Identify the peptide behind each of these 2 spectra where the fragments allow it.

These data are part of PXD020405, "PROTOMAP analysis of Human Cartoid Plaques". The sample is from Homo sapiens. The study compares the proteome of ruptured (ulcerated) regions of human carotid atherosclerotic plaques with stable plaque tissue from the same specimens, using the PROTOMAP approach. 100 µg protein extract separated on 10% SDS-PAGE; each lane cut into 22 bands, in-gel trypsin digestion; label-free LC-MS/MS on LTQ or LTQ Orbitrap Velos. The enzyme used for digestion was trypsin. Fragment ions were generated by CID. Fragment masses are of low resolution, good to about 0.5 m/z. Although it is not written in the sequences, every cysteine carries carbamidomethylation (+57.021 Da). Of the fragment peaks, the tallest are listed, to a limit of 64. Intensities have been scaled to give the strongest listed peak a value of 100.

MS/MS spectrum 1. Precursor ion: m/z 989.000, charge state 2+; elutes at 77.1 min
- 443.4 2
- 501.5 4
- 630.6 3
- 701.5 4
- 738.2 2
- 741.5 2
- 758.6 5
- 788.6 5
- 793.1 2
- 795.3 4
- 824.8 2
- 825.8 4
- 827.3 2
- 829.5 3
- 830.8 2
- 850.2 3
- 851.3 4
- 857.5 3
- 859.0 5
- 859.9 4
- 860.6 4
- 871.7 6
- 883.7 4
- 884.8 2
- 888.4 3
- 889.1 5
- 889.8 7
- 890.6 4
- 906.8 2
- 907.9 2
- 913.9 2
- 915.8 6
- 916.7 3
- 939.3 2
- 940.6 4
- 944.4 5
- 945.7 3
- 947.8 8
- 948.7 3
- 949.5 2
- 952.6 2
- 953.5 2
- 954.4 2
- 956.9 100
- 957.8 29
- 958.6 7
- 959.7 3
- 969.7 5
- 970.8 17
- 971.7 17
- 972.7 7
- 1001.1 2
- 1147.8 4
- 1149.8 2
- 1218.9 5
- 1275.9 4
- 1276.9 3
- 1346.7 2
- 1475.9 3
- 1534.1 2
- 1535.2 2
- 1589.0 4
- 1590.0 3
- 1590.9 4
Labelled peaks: y4+ at 501.5, y5+ +E at 630.6, y6+ +Q at 758.6, y7+ +I at 871.7, y9+ +M[Oxidation]E at 1147.8, y10+ +K at 1275.9, y12+ +EE at 1534.1, y14++ +KD at 889.1, b4+ at 443.4, b6+ +EE at 701.5, b7+ +K at 829.5, b11+ at 1346.7, b12+ +E at 1475.9, b13+ +I at 1589.0, y6-NH3+ at 741.5, y10+ iso1 at 1276.9, y12+ iso1 at 1535.2, b13+ iso1 at 1590.0
What it could be:
1. AQKDEEKM[Oxidation]EIQEIQLK selected as M+1 (0.90)
Molecular formula: C83H142N22O31S | From protein: Tropomyosin alpha-1 chain (TPM1, P09493)

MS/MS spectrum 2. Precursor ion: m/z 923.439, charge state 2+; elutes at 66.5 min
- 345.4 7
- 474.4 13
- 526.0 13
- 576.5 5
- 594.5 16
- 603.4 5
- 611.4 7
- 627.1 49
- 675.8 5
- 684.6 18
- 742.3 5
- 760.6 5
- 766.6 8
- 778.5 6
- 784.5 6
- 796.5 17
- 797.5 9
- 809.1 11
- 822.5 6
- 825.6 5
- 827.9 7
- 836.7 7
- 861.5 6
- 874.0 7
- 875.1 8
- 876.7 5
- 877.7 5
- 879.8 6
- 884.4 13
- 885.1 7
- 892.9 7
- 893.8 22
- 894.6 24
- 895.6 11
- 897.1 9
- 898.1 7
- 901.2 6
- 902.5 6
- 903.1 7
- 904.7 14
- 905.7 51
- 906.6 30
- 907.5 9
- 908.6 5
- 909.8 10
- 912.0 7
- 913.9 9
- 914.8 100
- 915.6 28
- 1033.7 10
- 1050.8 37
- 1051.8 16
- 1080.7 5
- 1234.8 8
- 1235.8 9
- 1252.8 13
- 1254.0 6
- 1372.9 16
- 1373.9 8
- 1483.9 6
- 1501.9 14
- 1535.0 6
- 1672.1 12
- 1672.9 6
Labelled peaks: y3+ +VAR at 345.4, y4+ +E at 474.4, y5+ +E at 603.4, y6+ +Y at 766.6, y7+ +K at 894.6, y8+ +R at 1050.8, y8++ at 526.0, y10+ +SD at 1252.8, y10++ at 627.1, y11++ +D at 684.6, y13++ +AE at 784.5, b5+ at 594.5, b7+ +SD at 796.5, b9+ +RK at 1080.7, b11+ +YE at 1372.9, b12+ +E at 1501.9, b14+ +VA at 1672.1, b14++ at 836.7, y7-H2O+ at 876.7, y7-NH3+ at 877.7, y8-NH3+ at 1033.7, y10-H2O+ at 1234.8, y10-NH3+ at 1235.8, b5-H2O+ at 576.5, b7-H2O+ at 778.5, b12-H2O+ at 1483.9, precursor-H2O++ at 914.8, b7+ iso1 at 797.5, y7+ iso1 at 895.6, y8+ iso1 at 1051.8, b11+ iso1 at 1373.9, b14+ iso1 at 1672.9
What it could be:
1. [Formyl]-HIAEDSDRKYEEVAR (0.80)